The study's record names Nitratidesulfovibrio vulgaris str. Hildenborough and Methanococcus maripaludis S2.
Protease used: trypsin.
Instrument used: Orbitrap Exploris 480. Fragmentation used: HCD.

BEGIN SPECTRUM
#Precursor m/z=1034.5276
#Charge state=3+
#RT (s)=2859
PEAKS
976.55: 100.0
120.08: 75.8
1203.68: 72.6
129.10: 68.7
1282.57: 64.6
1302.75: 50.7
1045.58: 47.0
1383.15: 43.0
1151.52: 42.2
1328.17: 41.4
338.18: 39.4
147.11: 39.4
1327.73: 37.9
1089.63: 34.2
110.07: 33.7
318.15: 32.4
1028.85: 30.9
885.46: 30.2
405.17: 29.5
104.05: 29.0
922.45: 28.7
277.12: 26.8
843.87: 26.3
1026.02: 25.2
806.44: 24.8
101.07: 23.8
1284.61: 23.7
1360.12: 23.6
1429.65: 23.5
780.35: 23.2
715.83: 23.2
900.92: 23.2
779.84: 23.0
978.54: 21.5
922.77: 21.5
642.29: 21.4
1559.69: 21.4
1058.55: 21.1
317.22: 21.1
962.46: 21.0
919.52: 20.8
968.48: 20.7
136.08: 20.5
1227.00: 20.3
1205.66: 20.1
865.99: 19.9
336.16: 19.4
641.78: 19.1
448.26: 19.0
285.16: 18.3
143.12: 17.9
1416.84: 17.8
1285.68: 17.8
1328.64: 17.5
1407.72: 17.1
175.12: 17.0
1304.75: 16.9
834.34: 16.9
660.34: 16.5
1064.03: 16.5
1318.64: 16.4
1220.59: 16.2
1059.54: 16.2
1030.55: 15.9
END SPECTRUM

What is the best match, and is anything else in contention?
FSTISKDDADAMFEQLVNLGLTEKMAVK
How sure: 0.99

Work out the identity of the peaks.
976.55 (y9); 120.08 (imm(F)); 1203.68 (y11); 129.10 (y1-H2O); 1282.57 (b12); 1302.75 (y12); 1151.52 (b11); 147.11 (y1); 1089.63 (y10); 318.15 (b3-H2O); 1028.85 (precursor-NH3^3+); 405.17 (int. FEQ); 104.05 (imm(M)); 277.12 (int. FE); 843.87 (b15^2+); 806.44 (y7); 101.07 (imm(Q)); 1429.65 (b13); 779.84 (b14^2+); 317.22 (y3); 919.52 (y8); 336.16 (b3); 641.78 (b12^2+); 448.26 (y4); 285.16 (int. NLG); 1318.64 (b24-H2O^2+)